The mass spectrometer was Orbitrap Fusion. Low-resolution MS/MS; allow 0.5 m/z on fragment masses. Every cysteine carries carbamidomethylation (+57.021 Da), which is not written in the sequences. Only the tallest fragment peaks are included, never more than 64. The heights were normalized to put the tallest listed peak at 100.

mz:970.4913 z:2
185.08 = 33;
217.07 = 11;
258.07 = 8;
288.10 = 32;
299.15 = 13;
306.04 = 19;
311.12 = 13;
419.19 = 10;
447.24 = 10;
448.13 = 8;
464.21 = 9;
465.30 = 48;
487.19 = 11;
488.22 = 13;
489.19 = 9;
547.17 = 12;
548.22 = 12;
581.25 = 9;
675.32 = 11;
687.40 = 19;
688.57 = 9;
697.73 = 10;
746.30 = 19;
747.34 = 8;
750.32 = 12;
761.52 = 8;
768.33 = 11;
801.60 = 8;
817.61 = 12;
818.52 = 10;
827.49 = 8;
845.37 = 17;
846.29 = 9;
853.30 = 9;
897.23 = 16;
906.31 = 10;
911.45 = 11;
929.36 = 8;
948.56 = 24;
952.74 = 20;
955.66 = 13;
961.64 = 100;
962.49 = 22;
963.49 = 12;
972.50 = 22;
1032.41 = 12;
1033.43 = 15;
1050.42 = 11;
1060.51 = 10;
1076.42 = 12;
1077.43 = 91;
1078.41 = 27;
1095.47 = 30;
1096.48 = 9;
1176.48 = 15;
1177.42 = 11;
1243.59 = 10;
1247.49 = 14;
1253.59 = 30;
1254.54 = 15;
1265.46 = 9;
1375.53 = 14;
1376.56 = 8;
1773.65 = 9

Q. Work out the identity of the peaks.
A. y1 = 185.08 | b2-H2O = 217.07 | b3-H2O = 288.10 | b3 = 306.04 | b4 = 419.19 | y3-H2O = 447.24 | y3 = 465.30 | b5 = 547.17 | b6 = 675.32 | b7 = 746.30 | b7 isotope = 747.34 | y6-H2O = 750.32 | y13++ = 761.52 | y6 = 768.33 | b8-H2O = 827.49 | b8 = 845.37 | b8 isotope = 846.29 | y15++ = 853.30 | y7 or y16++ = 897.23 | parent-H2O++ = 961.64 | y9-H2O = 1077.43 | y9 = 1095.47 | y9 isotope = 1096.48 | y10-H2O = 1176.48 | y10-H2O isotope = 1177.42 | y11 = 1265.46

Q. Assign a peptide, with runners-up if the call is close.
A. FSALQQAVPTESTDNR[Label:13C(6)15N(4)]R[Label:13C(6)15N(4)]
Confidence: high

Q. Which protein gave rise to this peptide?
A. Eukaryotic translation initiation factor 4 gamma 1 (EIF4G1, Q04637), residues 1123 to 1139.

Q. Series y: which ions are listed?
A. y1, y3, y6, y9, y11, y13 and y15.